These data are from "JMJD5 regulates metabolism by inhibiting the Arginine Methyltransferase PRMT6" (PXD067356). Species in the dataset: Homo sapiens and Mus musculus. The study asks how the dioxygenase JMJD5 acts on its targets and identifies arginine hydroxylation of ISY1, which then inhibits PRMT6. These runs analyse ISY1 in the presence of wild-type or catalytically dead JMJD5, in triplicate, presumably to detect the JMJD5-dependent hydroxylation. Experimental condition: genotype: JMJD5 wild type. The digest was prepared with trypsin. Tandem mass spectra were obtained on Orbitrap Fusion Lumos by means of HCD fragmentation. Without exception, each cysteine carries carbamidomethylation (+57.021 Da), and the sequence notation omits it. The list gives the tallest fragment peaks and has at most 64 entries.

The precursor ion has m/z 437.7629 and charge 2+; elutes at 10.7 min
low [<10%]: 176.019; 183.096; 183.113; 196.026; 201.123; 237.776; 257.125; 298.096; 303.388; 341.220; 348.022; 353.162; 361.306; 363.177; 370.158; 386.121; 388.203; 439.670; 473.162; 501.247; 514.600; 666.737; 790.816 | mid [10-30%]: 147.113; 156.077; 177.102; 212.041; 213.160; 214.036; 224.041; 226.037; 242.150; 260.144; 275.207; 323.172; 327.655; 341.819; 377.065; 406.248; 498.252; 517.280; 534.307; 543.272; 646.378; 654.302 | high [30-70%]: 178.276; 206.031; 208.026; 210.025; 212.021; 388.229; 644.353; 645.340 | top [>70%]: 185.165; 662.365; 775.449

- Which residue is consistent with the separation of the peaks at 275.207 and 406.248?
  The peaks are 131.041 apart, matching methionine (M) with residue mass 131.040.

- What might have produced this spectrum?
  VLQQMKK
How sure: very strong, 99%

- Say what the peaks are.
  y1 (147.113), y2 (275.207), y3 (406.248), y4 (534.307), y5 (662.365), y6 (775.449), y6(2+) (388.229), b2 (213.160), b3 (341.220), y4-NH3 (517.280), y5-NH3 (645.340), y5-NH3(2+) (323.172), a2 (185.165), int LQ (242.150), int QQ (257.125), int MK (260.144), int QMK (388.203), int LQQM (501.247)

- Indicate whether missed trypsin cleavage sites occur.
  1, namely after K6.

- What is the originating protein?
  Afadin- and alpha-actinin-binding protein (SSX2IP, Q9Y2D8, Homo sapiens), residues 280 to 286 (other genes whose proteins hold it: 1).